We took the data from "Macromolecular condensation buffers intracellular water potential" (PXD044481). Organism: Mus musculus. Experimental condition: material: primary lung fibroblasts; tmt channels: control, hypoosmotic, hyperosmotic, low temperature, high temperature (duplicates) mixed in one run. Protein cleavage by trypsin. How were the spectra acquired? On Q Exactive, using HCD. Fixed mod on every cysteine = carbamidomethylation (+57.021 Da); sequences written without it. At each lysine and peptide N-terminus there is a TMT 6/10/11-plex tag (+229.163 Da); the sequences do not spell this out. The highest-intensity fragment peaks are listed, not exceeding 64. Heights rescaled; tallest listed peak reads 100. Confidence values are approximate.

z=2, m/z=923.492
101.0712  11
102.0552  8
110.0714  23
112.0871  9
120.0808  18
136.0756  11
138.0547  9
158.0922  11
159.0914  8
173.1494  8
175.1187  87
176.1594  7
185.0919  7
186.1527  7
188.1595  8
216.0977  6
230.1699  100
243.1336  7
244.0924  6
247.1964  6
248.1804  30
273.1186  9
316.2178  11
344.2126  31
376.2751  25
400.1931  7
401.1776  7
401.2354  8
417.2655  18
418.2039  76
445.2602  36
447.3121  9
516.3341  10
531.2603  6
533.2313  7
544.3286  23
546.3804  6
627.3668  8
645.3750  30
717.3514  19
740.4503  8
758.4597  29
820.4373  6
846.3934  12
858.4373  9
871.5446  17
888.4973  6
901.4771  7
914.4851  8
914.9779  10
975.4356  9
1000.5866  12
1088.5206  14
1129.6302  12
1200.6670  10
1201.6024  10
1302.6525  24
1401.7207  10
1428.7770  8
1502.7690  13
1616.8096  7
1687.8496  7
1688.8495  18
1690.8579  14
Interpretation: NTVTLLEEALDQDR
Estimated probability: 0.99
Close rivals: none in contention
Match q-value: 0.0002
From protein: Arf-GAP with SH3 domain, ANK repeat and PH domain-containing protein 1 (Asap1, Q9QWY8)
Protein positions: 55-68
Protein's organism: Mus musculus
Stretches of unproven order: Q12-D13
Peak annotations: immonium Q (101.07) | immonium E (102.06) | immonium R-NH3 (112.09) | y1-NH3 (158.09) | y1 (175.12) | internal-DQ-CO (216.10) | whole tag (230.17) | internal-LE (243.13) | internal-DQ (244.09) | y2-NH3 (273.12) | a1 (316.22) | b1 (344.21) | y3-H2O (400.19) | y3-NH3 (401.18) | a2 (417.27) | y3 (418.20) | b2 (445.26) | a3 (516.33) | y4 (533.23) | b3 (544.33) | b4-H2O (627.37) | b4 (645.38) | y6 (717.35) | b5-H2O (740.45) | b5 (758.46) | y7 (846.39) | b6 (871.54) | prec-H2O²⁺ (914.49) | prec-NH3²⁺ (914.98) | y8 (975.44) | b7 (1000.59) | y9 (1088.52) | b8 (1129.63) | b9 (1200.67) | y10 (1201.60) | y11 (1302.65) | y12 (1401.72) | b11 (1428.78) | y13 (1502.77)